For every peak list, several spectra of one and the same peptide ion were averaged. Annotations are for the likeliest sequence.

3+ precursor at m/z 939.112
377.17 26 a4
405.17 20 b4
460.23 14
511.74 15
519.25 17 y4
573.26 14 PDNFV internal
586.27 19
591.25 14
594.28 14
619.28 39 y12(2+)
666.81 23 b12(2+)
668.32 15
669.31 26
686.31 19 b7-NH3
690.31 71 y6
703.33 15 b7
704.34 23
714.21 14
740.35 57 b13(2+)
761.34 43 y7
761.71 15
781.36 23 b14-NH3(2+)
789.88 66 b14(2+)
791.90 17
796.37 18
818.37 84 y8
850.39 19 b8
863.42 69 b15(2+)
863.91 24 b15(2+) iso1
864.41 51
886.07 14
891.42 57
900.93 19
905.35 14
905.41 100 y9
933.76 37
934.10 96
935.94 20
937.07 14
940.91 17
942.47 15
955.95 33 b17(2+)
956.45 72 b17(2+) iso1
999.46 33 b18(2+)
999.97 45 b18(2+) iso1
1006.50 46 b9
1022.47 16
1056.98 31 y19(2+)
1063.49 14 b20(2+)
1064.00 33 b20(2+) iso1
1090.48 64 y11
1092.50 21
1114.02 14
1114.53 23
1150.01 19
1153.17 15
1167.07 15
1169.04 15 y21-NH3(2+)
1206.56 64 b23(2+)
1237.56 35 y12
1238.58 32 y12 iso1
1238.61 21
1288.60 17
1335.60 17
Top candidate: SGPYGQIFRPDNFVFGQSGAGNN(+0.98)WAK
Probability correct: 0.85
Also possible: SGPYGQIFRPDNFVFGQSGAGN(+0.98)NWAK (0.15)
Same sequence; the site is what is uncertain.
Elemental formula: C128H179N35O38 | Intensity explained: 63% | Order not fixed by the main ion series: S1-Y4, G5-I7, P10-N12, G16-Q17, G21-N22, W24-K26

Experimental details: The sample was sourced from Zea mays. Fragmentation was done with CID.